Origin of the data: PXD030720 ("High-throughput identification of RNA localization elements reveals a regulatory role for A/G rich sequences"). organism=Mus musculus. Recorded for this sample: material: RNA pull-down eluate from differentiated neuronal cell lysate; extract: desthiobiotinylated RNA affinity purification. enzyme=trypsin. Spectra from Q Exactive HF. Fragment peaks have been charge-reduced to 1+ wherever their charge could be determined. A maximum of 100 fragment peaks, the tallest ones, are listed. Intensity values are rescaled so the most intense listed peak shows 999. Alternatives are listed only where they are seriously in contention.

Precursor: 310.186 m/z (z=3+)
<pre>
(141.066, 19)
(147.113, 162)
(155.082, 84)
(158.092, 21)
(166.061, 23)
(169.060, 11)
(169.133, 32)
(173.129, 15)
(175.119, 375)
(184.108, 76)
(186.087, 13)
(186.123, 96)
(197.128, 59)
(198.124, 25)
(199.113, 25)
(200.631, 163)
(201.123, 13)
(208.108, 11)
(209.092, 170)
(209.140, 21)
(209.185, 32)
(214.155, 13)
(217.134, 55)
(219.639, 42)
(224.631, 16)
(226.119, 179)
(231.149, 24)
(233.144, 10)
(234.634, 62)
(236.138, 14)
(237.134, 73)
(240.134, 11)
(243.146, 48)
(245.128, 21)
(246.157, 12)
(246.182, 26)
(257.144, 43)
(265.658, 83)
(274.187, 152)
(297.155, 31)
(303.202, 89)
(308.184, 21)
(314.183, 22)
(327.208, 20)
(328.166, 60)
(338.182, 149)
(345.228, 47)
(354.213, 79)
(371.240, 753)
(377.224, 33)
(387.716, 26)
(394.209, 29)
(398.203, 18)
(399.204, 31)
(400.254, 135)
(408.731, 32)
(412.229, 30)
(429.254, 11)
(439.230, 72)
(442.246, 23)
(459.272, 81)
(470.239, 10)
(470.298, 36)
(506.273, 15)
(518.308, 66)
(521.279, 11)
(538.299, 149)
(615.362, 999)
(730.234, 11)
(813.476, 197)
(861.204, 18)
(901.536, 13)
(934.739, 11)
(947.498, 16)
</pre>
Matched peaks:
mz,ion
175.119,y1
274.187,y2
371.240,y3
186.123,y3++
518.308,y4
615.362,y5
308.184,y5++
429.254,y7++
186.087,b2
314.183,b3
354.213,y3-NH3
169.060,b2-NH3
297.155,b3-NH3
394.209,b4-NH3
158.092,a2
169.133,int. PV-CO
197.128,int. PV
217.134,int. PF-CO
243.146,int. NK
245.128,int. PF
Suggested sequence: ANKPFPVR
Match probability: 90%
Modifications: none
Theoretical neutral mass: 927.5290 Da
Explained intensity: 51%
Bonds covered: 7 of 7
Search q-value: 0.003
Source protein: X-ray repair cross-complementing protein 6 (Xrcc6, P23475)
Taxon: Mus musculus